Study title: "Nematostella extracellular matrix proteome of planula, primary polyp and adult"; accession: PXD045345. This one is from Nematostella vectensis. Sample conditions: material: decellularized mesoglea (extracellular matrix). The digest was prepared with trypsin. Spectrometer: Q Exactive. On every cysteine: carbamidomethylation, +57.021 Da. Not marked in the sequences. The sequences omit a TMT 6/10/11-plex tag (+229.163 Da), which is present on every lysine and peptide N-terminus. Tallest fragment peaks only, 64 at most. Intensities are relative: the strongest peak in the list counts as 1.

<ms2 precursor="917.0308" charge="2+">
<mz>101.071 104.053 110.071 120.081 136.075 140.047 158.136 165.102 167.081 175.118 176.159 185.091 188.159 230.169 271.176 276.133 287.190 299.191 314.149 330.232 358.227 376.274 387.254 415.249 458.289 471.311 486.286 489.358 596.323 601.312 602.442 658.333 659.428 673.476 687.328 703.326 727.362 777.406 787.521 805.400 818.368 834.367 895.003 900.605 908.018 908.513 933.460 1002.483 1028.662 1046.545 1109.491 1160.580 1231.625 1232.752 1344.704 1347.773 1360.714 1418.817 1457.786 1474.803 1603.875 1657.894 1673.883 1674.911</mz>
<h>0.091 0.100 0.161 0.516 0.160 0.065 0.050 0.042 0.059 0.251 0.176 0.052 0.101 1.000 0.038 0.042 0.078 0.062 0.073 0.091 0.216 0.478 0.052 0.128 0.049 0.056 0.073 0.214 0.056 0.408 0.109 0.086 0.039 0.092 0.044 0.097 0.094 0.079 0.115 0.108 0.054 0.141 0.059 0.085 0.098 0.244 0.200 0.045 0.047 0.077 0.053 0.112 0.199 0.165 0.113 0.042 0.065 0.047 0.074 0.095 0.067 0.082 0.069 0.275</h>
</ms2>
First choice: GQADGFQLNALLK
How sure: 99%
Runners-up: n/a
Modifications: only the fixed ones; Bonds covered: 12 of 12; Organism: Nematostella vectensis; Measured neutral mass: 1832.047 Da; Order taken from the database: none
Peak labels: 376.274 y1; 489.358 y2; 602.442 y3; 673.476 y4; 787.521 y5; 900.605 y6; 1028.662 y7; 1232.752 y9; 1347.773 y10; 1418.817 y11; 287.190 b1; 415.249 b2; 486.286 b3; 601.312 b4; 658.333 b5; 805.400 b6; 933.460 b7; 1046.545 b8; 1160.580 b9; 1231.625 b10; 1344.704 b11; 1457.786 b12; 387.254 a2; 458.289 a3; 777.406 a6; 908.018 precursor-H2O²⁺; 908.513 precursor-NH3²⁺; 276.133 FQ internal; 101.071 Q immonium; 120.081 F immonium; 230.169 intact tag